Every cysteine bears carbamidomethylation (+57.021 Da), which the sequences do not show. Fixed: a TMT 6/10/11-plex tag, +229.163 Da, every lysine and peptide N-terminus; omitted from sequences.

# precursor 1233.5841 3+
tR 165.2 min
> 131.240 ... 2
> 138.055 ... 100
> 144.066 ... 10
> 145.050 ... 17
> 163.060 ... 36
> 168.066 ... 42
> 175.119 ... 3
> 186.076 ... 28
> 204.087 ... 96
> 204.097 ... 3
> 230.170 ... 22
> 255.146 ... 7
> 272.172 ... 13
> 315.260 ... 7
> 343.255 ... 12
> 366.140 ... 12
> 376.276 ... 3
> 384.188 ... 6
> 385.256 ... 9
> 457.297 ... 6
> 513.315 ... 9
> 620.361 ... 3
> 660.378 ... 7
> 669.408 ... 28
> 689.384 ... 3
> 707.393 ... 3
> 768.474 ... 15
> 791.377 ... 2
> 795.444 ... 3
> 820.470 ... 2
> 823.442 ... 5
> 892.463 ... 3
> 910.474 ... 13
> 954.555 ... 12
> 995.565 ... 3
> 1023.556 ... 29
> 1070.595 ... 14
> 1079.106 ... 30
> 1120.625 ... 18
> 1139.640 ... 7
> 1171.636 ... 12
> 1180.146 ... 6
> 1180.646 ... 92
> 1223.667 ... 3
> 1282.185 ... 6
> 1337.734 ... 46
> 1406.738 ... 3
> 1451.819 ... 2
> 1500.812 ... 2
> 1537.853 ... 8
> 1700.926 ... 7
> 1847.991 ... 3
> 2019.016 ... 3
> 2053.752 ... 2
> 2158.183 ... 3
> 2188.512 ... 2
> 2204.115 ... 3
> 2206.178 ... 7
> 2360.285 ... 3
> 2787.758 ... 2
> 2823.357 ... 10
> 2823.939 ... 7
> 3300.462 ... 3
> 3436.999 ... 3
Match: LN[Glycan:HexNAc2Hex7]YSLPTGQWVGVQLPR via the M+1 peak
Certainty: 90%
Modified residues: an N-glycan of composition HexNAc2Hex7 on N2
Monoisotopic mass: 3696.7230 Da
Matched intensity: 73%
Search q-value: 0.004
From protein: Tenascin (TNC, P24821)
Organism: Homo sapiens
Neutral mass: 3697.730 Da (M+1 peak)
Order taken from the database: P6-T7, G8-Q9, G12-V13
Fragment annotation:
m/z 138.055: oxonium HexNAc fragment
m/z 204.087: oxonium HexNAc
m/z 1180.646: Y1²⁺
m/z 1337.734: y12
m/z 168.066: oxonium HexNAc-2H2O
m/z 1079.106: Y0²⁺
m/z 669.408: y6
m/z 186.076: oxonium HexNAc-H2O
m/z 230.170: intact tag
m/z 768.474: y7
m/z 272.172: y2
m/z 343.255: b1
m/z 954.555: y8
m/z 366.140: oxonium HexHexNAc
m/z 144.066: oxonium HexNAc fragment
m/z 385.256: y3
m/z 513.315: y4
m/z 1537.853: y14
m/z 255.146: y2-NH3
m/z 1700.926: y15
m/z 315.260: a1
m/z 1139.640: y10
m/z 457.297: b2
m/z 1282.185: Y2²⁺
m/z 384.188: int. PTGQ
m/z 175.119: y1
m/z 2360.285: Y1
m/z 707.393: b4
m/z 689.384: b4-H2O
m/z 620.361: b3

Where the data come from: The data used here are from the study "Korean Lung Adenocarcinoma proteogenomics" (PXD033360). The sample analysed here came from Homo sapiens. Experimental condition: material: lung tissue; clinical group: never-smoker lung adenocarcinoma without EGFR or ALK alteration; extract: tryptic peptides, high-pH reversed-phase fraction, global proteome; fraction: 12. Digestion: trypsin. Recorded with HCD fragmentation (instrument: Q Exactive).